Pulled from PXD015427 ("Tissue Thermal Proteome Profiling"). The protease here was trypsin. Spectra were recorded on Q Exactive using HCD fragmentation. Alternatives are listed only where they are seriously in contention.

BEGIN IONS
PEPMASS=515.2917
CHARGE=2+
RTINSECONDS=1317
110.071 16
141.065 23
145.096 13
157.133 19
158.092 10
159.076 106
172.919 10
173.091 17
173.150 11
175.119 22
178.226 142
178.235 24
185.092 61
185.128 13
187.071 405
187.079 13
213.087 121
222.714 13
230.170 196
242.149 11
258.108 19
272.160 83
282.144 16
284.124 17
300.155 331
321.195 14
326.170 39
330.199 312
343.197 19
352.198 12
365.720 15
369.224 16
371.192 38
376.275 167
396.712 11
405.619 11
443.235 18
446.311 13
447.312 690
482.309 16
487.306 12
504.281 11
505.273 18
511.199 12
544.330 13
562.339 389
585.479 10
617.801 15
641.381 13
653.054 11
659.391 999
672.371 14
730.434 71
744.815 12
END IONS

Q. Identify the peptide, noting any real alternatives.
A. GELAPDAK[+229.1629]
Est. probability: 0.99

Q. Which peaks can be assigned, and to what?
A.
ion	m/z
internal LA-CO	157.133
a2	159.076
internal PD-CO	185.092
internal LA	185.128
b2	187.071
internal PD	213.087
tag ion	230.170
a3	272.160
b3-H2O	282.144
internal APD	284.124
b3	300.155
y4-H2O^2	321.195
y4^2	330.199
a4	343.197
y5^2	365.720
b4	371.192
y1	376.275
y2	447.312
y3-H2O	544.330
y3	562.339
y4-H2O	641.381
y4	659.391
y5	730.434

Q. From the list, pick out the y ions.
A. y1, y2, y3, y4 and y5.

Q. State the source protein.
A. Galectin-1 (Lgals1, P11762), residues 22 to 29.

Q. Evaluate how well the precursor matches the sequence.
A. A theoretical m/z of 515.2925 puts the error at -1.6 ppm.